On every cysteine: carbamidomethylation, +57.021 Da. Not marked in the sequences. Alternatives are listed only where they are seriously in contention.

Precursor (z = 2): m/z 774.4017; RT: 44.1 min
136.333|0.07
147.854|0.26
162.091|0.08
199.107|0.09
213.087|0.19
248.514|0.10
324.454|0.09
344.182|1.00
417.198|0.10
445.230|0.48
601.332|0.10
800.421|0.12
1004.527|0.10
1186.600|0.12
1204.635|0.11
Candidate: IAEGGASTLFGVTPDL
P(correct): 60%
Other contenders: another sequence or form 40%
Measured neutral mass: 1546.789 Da
Assignments: 344.182 is y3; 445.230 is y4; 213.087 is internal PD; 800.421 is b9; 1186.600 is b13-18; 1204.635 is b13; 199.107 is internal TP

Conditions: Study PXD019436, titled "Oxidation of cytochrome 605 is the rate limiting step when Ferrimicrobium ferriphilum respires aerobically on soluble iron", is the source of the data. The origin of the sample is Ferrimicrobium acidiphilum DSM 19497. Conditions of this sample: strain: DSM 19497; material: cells. Protein cleavage by trypsin. Acquired on Orbitrap Fusion with HCD.